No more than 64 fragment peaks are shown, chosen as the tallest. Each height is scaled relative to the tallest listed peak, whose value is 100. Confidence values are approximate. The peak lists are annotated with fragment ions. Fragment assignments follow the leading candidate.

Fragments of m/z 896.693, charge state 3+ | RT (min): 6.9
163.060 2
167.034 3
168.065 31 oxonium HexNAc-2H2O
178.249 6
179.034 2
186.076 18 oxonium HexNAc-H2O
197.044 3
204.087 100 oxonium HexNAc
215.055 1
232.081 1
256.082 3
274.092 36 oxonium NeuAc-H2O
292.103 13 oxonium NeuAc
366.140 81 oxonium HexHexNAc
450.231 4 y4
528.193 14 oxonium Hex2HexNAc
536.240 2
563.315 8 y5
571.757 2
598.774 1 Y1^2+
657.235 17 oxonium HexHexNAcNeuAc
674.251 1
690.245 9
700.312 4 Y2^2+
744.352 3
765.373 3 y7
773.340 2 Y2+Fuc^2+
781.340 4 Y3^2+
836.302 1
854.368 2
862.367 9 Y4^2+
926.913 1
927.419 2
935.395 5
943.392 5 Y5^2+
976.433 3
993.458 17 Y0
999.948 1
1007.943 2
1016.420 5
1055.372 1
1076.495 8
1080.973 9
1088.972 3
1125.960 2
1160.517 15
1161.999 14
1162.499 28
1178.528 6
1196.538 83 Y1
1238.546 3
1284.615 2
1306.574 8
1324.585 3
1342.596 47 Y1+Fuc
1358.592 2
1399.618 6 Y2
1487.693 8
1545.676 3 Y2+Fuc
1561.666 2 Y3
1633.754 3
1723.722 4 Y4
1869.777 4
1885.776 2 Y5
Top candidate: N[+1694.6027]NSDISSTR - probable
Modified residues: an N-glycan of composition HexNAc3Hex4Fuc1NeuAc1 on N1 | Chemical formula: C102H170N18O65 | Calculated monoisotopic mass: 2687.0550 Da | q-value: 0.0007 | Species: Homo sapiens

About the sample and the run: The biological source of the sample is Homo sapiens. The enzyme used for digestion was trypsin. Run on Orbitrap Fusion Lumos, fragmented with HCD.